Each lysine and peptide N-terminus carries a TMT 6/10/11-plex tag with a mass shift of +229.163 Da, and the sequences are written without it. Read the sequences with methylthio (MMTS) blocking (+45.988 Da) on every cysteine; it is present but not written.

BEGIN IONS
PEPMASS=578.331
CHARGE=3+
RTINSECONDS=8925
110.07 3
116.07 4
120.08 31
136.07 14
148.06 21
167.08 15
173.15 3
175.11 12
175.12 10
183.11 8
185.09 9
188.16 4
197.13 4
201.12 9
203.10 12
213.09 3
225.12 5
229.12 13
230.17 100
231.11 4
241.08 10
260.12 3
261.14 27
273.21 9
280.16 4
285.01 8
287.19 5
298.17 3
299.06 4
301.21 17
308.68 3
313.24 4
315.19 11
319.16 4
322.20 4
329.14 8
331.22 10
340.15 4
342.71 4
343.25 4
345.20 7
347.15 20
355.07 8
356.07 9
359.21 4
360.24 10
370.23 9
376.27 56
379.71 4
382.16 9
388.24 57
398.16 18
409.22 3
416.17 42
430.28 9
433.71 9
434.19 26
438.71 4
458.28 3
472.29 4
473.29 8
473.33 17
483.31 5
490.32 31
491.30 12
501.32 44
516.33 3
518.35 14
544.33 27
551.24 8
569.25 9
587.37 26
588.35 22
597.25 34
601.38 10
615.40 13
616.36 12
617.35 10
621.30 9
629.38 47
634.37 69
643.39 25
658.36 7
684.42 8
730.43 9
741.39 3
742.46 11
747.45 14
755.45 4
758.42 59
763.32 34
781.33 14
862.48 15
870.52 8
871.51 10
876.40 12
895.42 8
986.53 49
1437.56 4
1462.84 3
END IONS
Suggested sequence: ASLQELDLGSNK
Conf.: very strong, 99%
Elemental formula: C69[13C]8H131N17[15N]2O25
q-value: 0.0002
From protein: Ribonuclease inhibitor (Rnh1, P29315)
Protein's organism: Rattus norvegicus
Precursor neutral mass: 1731.971 Da
Residues the ladder does not order: G9-S10
Explained peaks:
230.17	cleaved tag
634.37	y4
758.42	b5
388.24	b2
376.27	y1
986.53	b7
629.38	b4
501.32	b3
490.32	y2
301.21	b1
473.33	a3
862.48	y6
747.45	y5
616.36	y4-H2O
360.24	a2
871.51	b6
617.35	y4-NH3
601.38	a4
273.21	a1
730.43	y5-NH3
370.23	b2-H2O
473.29	y2-NH3
483.31	b3-H2O
741.39	b5-NH3
308.68	y4-H2O 2+

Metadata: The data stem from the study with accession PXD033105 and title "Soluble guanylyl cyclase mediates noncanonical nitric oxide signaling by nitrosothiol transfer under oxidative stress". Organisms in this study: Mus musculus and Rattus norvegicus. The study asks how soluble guanylyl cyclase (GC1) alpha subunit transfers nitrosothiols to other proteins (transnitrosation) under oxidative stress, including to oxidized thioredoxin 1 and RhoA. Cysteine S-nitrosation targets were identified by TMT-labelled quantitative proteomics with biotin-switch enrichment of modified peptides. Digest: trypsin. Mass spectrometer: Q Exactive HF.